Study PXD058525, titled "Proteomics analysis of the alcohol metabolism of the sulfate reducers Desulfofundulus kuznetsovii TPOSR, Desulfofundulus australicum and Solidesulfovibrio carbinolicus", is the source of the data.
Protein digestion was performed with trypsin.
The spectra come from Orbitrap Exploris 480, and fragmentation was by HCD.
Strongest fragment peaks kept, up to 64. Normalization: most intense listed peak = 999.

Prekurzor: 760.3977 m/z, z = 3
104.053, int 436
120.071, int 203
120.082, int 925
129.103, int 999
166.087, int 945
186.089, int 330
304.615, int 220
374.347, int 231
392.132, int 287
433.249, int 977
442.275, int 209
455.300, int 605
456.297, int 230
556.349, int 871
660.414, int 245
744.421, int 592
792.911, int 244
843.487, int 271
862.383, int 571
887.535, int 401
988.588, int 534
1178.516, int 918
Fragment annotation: 166.09 -> y1, 433.25 -> y4, 660.41 -> y6, 887.54 -> y9, 988.59 -> y10, 862.38 -> b8, 1178.52 -> b11, 186.09 -> int. GQ, 392.13 -> int. MME, 104.05 -> immonium M, 120.08 -> immonium F
Peptide matches: {"AKAMMEAEMGQITGGIKVPGLF": 0.90}
PTMs: none | Theoretical neutral mass: 2278.1524 Da | Matched intensity: 58% | Backbone bonds with an ion: 7 of 21 | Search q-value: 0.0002 | Protein: Nucleoid-associated protein C3Y92_11670 (C3Y92_11670, A0A4V0YQX7) | Neutral mass: 2278.171 Da